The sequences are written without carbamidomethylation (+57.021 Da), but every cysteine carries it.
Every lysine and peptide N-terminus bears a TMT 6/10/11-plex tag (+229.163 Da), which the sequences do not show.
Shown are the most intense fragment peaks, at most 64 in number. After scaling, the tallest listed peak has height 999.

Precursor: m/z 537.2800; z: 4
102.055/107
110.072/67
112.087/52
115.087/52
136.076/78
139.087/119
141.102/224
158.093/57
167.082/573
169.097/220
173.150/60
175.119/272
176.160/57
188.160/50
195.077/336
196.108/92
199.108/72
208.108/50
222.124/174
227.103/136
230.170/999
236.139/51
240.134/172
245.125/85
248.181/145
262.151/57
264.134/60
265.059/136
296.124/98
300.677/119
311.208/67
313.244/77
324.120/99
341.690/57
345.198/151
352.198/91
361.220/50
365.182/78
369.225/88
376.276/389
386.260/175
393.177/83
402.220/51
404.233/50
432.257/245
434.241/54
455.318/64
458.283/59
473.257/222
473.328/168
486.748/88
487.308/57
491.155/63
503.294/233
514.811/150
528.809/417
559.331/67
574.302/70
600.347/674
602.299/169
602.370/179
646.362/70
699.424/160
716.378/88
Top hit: DQEPKPS(ph)PEPAAVSR
Match probability: 99%
Molecular formula: C84[13C]8H151N22[15N]2O32P | Calculated mass: 2145.0873 Da | Precursor error: +1.7 ppm | Intensity explained: 44% | Protein match: Zinc finger protein 703 (ZNF703, Q9H7S9) | Position in protein: 246-260 | Measured neutral mass: 2145.091 Da | Order not shown by the fragments: P4-K5, P6-E9
Fragment ions:
  102.055 imm E
  112.087 imm R-17
  158.093 y1-17
  175.119 y1
  230.170 whole tag
  240.134 int. PAA
  245.125 y2-17
  262.151 y2
  300.677 y6(2+)
  345.198 b1
  361.220 y3
  432.257 y4
  473.257 b2
  491.155 int. PS(ph)PE
  503.294 y5
  528.809 b5(2+)
  574.302 a3
  600.347 y6
  602.299 b3

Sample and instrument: Sample origin: Homo sapiens. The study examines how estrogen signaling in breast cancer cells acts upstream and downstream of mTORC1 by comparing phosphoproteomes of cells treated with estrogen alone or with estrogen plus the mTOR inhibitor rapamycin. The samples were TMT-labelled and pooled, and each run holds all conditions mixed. Experimental condition: strain: MCF-7; material: cells; mixed conditions: estrogen; estrogen plus rapamycin. Note that the instrument was Q Exactive.